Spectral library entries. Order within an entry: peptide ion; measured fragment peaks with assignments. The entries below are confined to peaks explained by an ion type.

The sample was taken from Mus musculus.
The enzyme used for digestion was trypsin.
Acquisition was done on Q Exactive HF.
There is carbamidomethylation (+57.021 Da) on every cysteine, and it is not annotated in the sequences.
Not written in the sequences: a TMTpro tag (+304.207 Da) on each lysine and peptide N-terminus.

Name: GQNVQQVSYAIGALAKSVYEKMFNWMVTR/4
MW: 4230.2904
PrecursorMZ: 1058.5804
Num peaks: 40
120.081 6 Imm-F
136.076 22 Imm-Y
175.119 14 y1
228.134 11 int VQ
251.102 6 int SY
257.124 20 int QQ
276.166 8 y2
305.214 13 cleaved tag
322.139 7 int SYA
356.192 6 int VQQ
362.236 12 b1
375.235 6 y3
490.294 27 b2
506.276 8 y4
604.338 94 b3
675.411 20 a4
692.355 9 y5
703.406 100 b4
803.470 5 a5
806.398 11 y6
831.465 71 b5
953.467 10 y7
959.523 35 b6
1084.507 11 y8
1127.613 13 b8-H2O
1145.624 12 b8
1214.162 7 y14²⁺
1249.681 13 y15²⁺
1306.224 7 y16²⁺
1341.741 6 y17²⁺
1370.253 26 y18²⁺
1379.724 9 b10
1426.795 12 y19²⁺
1462.313 12 y20²⁺
1516.809 8 y9
1543.847 5 y21²⁺
1587.361 11 y22²⁺
1645.852 5 y10
1808.917 11 y11
1995.018 9 y13
Assignment confidence: secure, 99%

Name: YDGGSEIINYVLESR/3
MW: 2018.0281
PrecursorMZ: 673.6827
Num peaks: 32
136.076 22 Imm-Y
158.092 9 y1-NH3
175.119 22 y1
199.071 14 int SE-H2O
217.082 5 int SE
228.134 12 int IN
245.124 9 y2-NH3
250.118 10 int NY-CO
262.151 34 y2
278.113 11 int NY
305.214 20 cleaved tag
377.181 12 int NYV
391.194 12 y3
468.278 19 b1
504.277 25 y4
583.304 21 b2
603.346 23 y5
640.326 7 b3
697.347 28 b4
756.385 7 a5
766.368 27 b5-H2O
766.409 27 y6
784.379 22 b5
863.426 11 y7-NH3
880.452 50 y7
885.426 18 a6
895.411 12 b6-H2O
913.422 100 b6
976.510 6 y8-NH3
993.536 33 y8
998.508 5 a7
1026.506 24 b7
Assignment confidence: secure, 99%